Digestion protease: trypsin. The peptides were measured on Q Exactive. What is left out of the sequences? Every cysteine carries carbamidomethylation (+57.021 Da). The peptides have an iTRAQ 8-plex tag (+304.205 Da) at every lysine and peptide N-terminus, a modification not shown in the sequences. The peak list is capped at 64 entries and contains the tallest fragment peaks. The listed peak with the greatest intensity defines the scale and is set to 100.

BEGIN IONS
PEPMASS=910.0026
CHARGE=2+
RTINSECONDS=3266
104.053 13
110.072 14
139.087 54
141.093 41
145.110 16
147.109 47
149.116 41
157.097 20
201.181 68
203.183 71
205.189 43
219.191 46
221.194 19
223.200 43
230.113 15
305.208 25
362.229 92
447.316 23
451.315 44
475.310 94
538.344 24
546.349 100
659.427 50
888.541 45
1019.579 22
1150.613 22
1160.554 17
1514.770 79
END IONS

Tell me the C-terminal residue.
Lysine [K].

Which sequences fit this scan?
1) GLALTQMMMSK (99%)

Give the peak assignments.
546.349 b3; 475.310 b2; 362.229 b1; 659.427 b4; 888.541 b6; 451.315 y1; 305.208 tag ion; 538.344 y2; 447.316 a2; 1150.613 b8; 1019.579 b7; 1160.554 y7; 230.113 internal TQ; 104.053 imm. M

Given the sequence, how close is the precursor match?
Calculated m/z 910.0086 implies an error of -6.6 ppm.